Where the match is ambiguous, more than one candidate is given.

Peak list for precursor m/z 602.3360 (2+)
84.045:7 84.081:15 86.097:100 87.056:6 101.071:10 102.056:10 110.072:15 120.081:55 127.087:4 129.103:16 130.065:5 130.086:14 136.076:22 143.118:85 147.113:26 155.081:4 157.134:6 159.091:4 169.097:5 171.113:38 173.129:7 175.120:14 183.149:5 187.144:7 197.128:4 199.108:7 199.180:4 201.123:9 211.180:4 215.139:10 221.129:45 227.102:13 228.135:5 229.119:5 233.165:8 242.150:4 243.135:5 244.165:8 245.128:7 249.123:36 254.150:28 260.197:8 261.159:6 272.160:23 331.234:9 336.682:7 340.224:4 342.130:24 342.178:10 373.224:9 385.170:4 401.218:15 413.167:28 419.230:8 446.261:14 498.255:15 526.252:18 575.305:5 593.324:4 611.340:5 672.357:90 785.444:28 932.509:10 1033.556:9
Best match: GITFLPEDALK, firm, 99%
Mods: none
Monoisotopic mass: 1202.6547 Da
Precursor error: +2.3 ppm
Intensity explained: 81%
Measured neutral mass: 1202.657 Da
Annotation: 84.045 E-18 immonium | 84.081 K-17 immonium | 86.097 L/I immonium | 102.056 E immonium | 120.081 F immonium | 129.103 y1-18 | 130.086 y1-17 | 143.118 a2 | 147.113 y1 | 171.113 b2 | 187.144 int. IT-28 | 197.128 int. IT-18 | 199.108 int. PE-28 | 215.139 int. IT | 221.129 int. TF-28 | 227.102 int. PE | 233.165 int. FL-28 | 244.165 a3 | 249.123 int. TF | 254.150 b3-18 | 260.197 y2 | 261.159 int. FL | 272.160 b3 | 331.234 y3 | 336.682 y6^2+ | 342.130 int. PED | 401.218 b4-18 | 413.167 int. PEDA | 419.230 b4 | 446.261 y4 | 526.252 int. PEDAL | 575.305 y5 | 593.324 p-18^2+ | 672.357 y6 | 785.444 y7 | 932.509 y8 | 1033.556 y9

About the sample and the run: The study's record names Caenorhabditis elegans and Homo sapiens. The protein sample was treated with trypsin for digestion. Acquisition: HCD on Q Exactive HF.